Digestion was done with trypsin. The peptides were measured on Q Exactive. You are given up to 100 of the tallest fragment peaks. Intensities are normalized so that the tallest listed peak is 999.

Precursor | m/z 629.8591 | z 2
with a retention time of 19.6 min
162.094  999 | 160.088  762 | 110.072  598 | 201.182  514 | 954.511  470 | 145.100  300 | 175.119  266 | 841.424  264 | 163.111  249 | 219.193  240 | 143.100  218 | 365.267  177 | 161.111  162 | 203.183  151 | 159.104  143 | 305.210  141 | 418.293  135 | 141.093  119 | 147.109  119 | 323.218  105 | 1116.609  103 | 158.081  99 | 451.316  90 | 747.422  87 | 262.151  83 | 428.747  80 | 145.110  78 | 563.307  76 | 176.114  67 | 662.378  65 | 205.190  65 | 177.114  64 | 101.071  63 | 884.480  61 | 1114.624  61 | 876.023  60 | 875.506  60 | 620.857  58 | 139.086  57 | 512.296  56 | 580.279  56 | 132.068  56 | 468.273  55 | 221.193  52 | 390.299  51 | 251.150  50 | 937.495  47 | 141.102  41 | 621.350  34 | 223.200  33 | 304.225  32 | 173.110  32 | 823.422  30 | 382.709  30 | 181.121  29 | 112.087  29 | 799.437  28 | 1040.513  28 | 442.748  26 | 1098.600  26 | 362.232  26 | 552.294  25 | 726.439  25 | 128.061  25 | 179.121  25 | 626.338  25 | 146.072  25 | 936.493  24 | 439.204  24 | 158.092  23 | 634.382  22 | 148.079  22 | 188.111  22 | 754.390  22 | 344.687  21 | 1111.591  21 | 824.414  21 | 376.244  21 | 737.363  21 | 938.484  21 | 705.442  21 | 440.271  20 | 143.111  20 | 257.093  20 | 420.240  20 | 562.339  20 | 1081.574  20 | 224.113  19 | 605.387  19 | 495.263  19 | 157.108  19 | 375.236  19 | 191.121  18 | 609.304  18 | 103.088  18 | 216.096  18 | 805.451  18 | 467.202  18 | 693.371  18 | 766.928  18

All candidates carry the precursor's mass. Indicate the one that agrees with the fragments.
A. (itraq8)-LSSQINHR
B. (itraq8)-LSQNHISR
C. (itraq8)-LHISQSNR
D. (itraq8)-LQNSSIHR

Option B: (itraq8)-LSQNHISR.

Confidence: confident
Identified fragments: 175.119: y1, 262.151: y2, 375.236: y3, 512.296: y4, 626.338: y5, 754.390: y6, 841.424: y7, 418.293: b1, 747.422: b4, 884.480: b5, 442.748: b5 2+, 157.108: y1-H2O, 158.092: y1-NH3, 495.263: y4-NH3, 609.304: y5-NH3, 737.363: y6-NH3, 823.422: y7-H2O, 824.414: y7-NH3, 390.299: a1, 605.387: a3, 620.857: p-H2O 2+, 621.350: p-NH3 2+, 467.202: int(SQNH), 101.071: immonium Q, 110.072: immonium H, 112.087: immonium R-NH3, 305.210: whole tag